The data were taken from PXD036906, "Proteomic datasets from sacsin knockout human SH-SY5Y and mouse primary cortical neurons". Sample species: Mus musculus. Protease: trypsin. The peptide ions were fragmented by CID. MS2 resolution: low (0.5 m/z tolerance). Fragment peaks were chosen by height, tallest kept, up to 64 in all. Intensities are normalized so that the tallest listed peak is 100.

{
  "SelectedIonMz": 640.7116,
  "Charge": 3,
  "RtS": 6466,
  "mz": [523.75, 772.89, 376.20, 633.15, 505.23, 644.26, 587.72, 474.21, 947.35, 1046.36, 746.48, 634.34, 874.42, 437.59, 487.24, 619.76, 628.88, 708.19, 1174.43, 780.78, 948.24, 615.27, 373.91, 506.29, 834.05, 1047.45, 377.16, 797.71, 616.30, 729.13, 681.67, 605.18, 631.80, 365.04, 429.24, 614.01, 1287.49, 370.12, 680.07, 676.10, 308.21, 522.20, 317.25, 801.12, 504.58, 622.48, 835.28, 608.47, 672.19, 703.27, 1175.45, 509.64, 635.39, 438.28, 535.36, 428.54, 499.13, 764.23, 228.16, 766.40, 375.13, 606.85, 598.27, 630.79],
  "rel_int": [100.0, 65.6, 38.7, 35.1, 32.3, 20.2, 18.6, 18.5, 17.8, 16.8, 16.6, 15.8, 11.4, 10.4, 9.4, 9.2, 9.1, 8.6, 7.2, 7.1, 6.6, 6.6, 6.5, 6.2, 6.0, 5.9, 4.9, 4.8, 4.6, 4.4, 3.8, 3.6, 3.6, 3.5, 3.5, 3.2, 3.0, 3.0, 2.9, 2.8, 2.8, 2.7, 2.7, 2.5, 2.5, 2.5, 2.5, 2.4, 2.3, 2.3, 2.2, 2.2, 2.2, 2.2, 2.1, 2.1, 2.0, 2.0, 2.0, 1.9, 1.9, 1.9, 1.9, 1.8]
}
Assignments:
- y1, 376.20
- y2, 505.23
- y3, 633.15
- y3^2, 317.25
- y4, 746.48
- y5, 874.42
- y5^2, 437.59
- y8^2, 608.47
- y9^2, 681.67
- b6, 947.35
- b6^2, 474.21
- b7, 1046.36
- b7^2, 523.75
- b8, 1174.43
- b8^2, 587.72
- b9, 1287.49
- b9^2, 644.26
- b10^2, 708.19
- b11^2, 772.89
- y3-18, 615.27
- y6^2 or y2-18, 487.24
- y1+i, 377.16
- y2+i, 506.29
- y3+i, 634.34
- b6+i, 948.24
- b7+i, 1047.45
- b8+i, 1175.45
Interpretation: [+229.1629]-ITNFELVQLQEK[+229.1629] (99%)
Mods: a TMT 6/10/11-plex tag on the N-terminus and a TMT 6/10/11-plex tag on K12
Intensity explained: 80%
Protein match: Protein RIC-3 (Ric3, Q8BPM6)
Residues: 141-152
Species: Mus musculus